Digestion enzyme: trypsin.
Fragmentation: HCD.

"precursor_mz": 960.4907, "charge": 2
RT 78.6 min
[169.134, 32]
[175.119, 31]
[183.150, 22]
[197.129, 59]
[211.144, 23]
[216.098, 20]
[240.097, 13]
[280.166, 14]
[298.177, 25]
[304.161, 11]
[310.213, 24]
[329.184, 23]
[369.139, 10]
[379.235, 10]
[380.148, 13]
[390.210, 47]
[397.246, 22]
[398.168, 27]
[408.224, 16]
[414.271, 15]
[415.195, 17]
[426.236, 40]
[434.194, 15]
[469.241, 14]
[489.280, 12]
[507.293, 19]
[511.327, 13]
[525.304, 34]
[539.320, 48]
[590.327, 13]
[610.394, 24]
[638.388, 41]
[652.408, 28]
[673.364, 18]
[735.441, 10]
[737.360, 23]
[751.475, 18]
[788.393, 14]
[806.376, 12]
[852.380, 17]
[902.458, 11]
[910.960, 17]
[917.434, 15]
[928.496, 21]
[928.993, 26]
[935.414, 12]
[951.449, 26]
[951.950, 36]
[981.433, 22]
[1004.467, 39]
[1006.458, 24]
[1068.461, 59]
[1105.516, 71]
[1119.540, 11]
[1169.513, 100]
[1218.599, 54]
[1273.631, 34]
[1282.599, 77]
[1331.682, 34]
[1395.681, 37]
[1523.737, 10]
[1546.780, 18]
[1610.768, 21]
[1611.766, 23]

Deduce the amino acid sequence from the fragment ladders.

Neutral precursor mass: 1918.967 Da, from m/z 960.4907 at charge 2+.

y fragments, read from the C-terminus, starting with one water and one proton (19.018):
y1 175.119: +156.101 = R
y3 390.210: +215.091 = possibly N + T, or Q + S (order not shown)
y4 489.280: +99.070 = V
y5 590.327: +101.047 = T
y6 737.360: +147.033 = M(+15.99)
y8 981.433: +244.073 = possibly D + E, or M(+15.99) + P (order not shown)
y9 1068.461: +87.028 = S
y10 1169.513: +101.052 = T
y11 1282.599: +113.086 = L/I
y12 1395.681: +113.082 = L/I
y13 1523.737: +128.056 = Q
y14 1610.768: +87.031 = S
End of the y ladder to MH+: 309.21 = residues left unassigned

With a proton (1.007) as the starting point, the b ladder from the N-terminus reads:
b2 197.129: +196.122 = possibly P + V (order not shown)
b3 310.213: +113.084 = L/I
b4 397.246: +87.033 = S
b5 525.304: +128.058 = Q
b6 638.388: +113.084 = L/I
b7 751.475: +113.087 = L/I

Partial sequence: <196.122>LSQLLTS<244.073>M(ox)TV<215.091>R. Mass does not tell L from I, so L stands for either.

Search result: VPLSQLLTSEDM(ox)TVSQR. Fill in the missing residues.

VP accounts for the 196.122 gap (calc. 196.121).
ED accounts for the 244.073 gap (calc. 244.070).
SQ accounts for the 215.091 gap (calc. 215.091).
Calculated mass 1918.967 Da; observed 1918.967 Da.

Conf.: 0.99
Ion assignments: 175.119 y1, 390.210 y3, 489.280 y4, 590.327 y5, 737.360 y6, 981.433 y8, 1068.461 y9, 1169.513 y10, 1282.599 y11, 1395.681 y12, 1523.737 y13, 1610.768 y14, 910.960 y16(2+), 197.129 b2, 310.213 b3, 397.246 b4, 525.304 b5, 638.388 b6, 751.475 b7, 673.364 y6-64, 788.393 y7-64, 917.434 y8-64, 1004.467 y9-64, 1105.516 y10-64, 1218.599 y11-64, 1331.682 y12-64, 1546.780 y14-64, 379.235 b4-18, 507.293 b5-18, 169.134 a2, 610.394 a6, 928.496 parent-64(2+), 183.150 int PL-28, 211.144 int PL, 216.098 int SQ, 280.166 int PLS-18, 298.177 int PLS, 329.184 int LSQ, 426.236 int PLSQ, 539.320 int PLSQL, 652.408 int PLSQLL, 928.993 parent-64(2+) iso1, 1611.766 y14 iso1